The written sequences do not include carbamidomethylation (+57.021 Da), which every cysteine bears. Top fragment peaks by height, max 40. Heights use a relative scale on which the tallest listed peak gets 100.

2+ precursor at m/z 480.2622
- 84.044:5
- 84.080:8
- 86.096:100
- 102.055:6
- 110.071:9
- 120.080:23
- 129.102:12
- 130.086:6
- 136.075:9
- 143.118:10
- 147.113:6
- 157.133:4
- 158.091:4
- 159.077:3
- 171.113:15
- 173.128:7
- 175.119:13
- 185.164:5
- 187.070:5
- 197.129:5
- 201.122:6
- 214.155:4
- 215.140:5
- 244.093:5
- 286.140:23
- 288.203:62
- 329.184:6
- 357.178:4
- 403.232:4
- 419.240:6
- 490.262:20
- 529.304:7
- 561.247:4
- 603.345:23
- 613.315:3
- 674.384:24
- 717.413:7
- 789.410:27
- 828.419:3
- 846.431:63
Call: LGDALSDIR, secure, 99%
Modifications: none
Formula: C40H70N12O15
Calculated monoisotopic mass: 958.5084 Da
Error: +1.5 ppm
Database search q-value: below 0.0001
Protein: RNA polymerase-associated protein RTF1 (RTF1, S8FA68)
Residues: 114-122
Marked peaks: Imm-L/I at 86.10 | a2 at 143.12 | y1-NH3 at 158.09 | int DA-CO at 159.08 | b2 at 171.11 | int LS-CO at 173.13 | y1 at 175.12 | int DA at 187.07 | int LS at 201.12 | int GDA at 244.09 | b3 at 286.14 | y2 at 288.20 | y6-NH3++ at 329.18 | b4 at 357.18 | y3 at 403.23 | y4 at 490.26 | y5 at 603.35 | y6 at 674.38 | y7 at 789.41 | y8-H2O at 828.42 | y8 at 846.43

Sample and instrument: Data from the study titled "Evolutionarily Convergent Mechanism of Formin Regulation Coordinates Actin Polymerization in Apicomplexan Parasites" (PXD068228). This sample is of Toxoplasma gondii ME49 origin. Enzyme used for proteolysis: trypsin. Acquisition instrument: Orbitrap Eclipse.